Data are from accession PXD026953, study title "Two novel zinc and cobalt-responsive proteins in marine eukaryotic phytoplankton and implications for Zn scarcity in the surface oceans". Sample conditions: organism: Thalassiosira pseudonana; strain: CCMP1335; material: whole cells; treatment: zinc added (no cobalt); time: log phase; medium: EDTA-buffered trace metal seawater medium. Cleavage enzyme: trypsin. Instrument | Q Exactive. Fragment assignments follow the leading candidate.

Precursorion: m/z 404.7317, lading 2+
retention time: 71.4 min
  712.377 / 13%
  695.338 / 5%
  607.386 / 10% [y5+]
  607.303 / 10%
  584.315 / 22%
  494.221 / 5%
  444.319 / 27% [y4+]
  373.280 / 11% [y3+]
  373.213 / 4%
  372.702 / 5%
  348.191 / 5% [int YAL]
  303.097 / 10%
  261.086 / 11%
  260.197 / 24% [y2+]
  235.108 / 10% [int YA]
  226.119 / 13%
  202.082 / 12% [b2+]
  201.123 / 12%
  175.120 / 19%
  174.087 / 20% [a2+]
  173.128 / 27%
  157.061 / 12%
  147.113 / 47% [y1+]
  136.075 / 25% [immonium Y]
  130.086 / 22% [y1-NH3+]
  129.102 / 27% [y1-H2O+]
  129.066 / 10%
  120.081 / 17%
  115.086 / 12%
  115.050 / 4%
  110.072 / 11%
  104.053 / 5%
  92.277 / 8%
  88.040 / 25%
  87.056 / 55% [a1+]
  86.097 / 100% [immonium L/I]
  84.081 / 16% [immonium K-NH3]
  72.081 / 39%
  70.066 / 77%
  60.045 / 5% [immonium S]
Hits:
  NSYALIK (85%)
Modified residues: none | Molecular formula: C37H61N9O11 | Calculated mass: 807.4491 Da | Mass error: -0.3 ppm | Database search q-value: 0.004 | Precursor neutral mass: 807.449 Da | Order not fixed by the main ion series: N1-S2